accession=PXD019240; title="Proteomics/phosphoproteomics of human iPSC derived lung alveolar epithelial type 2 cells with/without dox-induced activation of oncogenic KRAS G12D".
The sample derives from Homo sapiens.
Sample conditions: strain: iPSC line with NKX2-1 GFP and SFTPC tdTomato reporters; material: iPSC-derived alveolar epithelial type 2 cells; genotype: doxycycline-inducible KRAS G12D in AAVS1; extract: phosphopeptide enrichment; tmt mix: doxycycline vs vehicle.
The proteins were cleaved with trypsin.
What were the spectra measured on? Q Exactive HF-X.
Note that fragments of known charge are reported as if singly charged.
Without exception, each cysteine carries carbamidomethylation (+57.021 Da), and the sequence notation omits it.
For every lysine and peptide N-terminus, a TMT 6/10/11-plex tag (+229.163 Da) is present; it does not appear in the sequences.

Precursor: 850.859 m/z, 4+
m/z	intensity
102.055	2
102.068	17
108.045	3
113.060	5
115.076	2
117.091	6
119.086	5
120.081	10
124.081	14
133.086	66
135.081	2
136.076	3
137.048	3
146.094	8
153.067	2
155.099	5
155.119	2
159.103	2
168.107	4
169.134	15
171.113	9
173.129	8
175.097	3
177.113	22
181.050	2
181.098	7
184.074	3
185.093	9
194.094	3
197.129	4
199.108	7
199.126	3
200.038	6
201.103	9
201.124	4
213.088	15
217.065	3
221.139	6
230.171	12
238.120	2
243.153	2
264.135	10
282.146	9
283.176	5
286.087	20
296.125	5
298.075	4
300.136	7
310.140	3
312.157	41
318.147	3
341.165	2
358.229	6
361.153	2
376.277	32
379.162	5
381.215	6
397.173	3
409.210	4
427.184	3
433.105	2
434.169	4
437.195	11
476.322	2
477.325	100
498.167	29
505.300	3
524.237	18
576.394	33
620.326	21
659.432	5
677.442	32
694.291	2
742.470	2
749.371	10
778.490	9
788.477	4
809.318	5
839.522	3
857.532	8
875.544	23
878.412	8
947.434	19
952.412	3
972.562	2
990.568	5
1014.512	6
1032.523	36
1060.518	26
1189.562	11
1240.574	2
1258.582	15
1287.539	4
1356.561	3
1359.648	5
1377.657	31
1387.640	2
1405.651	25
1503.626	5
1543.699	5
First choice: QFDEES[+79.9663]LES[+79.9663]FSS[+79.9663]M[+15.9949]PDPVDPTTVTK
Estimated confidence: 45%
Other contenders: QFDEES[+79.9663]LES[+79.9663]FS[+79.9663]SM[+15.9949]PDPVDPTTVTK [45%]; QFDEES[+79.9663]LESFS[+79.9663]S[+79.9663]M[+15.9949]PDPVDPTTVTK [5%]
Same sequence; the site is what is uncertain.
Precursor neutral mass: 3399.407 Da
Explained peaks, taking the likeliest candidate: imm. E = 102.06, imm. F = 120.08, intact tag = 230.17, internal PDP = 310.14, internal DPV = 312.16, b1 = 358.23, y1 = 376.28, internal PDPV = 409.21, internal DPVD = 427.18, y2 = 477.33, b2 = 505.30, internal PDPVD = 524.24, y3 = 576.39, b3 = 620.33, y4-18 = 659.43, y4 = 677.44, b4 = 749.37, y5 = 778.49, y6-18 = 857.53, y6 = 875.54, b5 = 878.41, b6-98 = 947.43, y7-18 = 972.56, y7 = 990.57, b7-98 = 1060.52, b8-98 = 1189.56, b8 = 1287.54, b9-98 = 1356.56, b10-98 = 1503.63